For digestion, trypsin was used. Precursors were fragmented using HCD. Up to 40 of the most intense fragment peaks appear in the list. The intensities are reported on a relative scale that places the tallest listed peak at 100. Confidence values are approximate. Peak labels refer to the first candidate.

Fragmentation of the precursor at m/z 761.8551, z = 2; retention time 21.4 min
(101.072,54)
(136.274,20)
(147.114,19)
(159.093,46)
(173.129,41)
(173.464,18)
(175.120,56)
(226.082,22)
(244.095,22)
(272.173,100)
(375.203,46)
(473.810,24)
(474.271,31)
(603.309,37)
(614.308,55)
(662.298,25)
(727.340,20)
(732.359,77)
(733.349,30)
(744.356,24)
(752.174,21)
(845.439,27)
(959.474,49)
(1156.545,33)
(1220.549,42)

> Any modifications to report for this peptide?
Yes. Reportable: oxidation on M6.

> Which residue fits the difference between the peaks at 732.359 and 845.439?
A residue mass of 113.084, that of leucine or isoleucine (L/I), matches the observed gap of 113.080.

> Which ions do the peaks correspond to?
175.120 y1 +R; 375.203 y3 +AE; 474.271 y4 +V; 603.309 y5 +E; 732.359 y6 +E; 845.439 y7 +I; 959.474 y8 +N; 1220.549 y11 +GGM(ox); 727.340 b8-CH4SO; 101.072 Imm-Q

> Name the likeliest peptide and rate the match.
1. SSQGGM(ox)NIEEVAER (prob. 90%)

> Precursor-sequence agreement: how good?
We calculate m/z 761.8437, so the error is +14.9 ppm.

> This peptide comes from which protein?
Succinate--CoA ligase [ADP-forming] subunit beta, mitochondrial (LSC2, P53312), residues 163 to 176.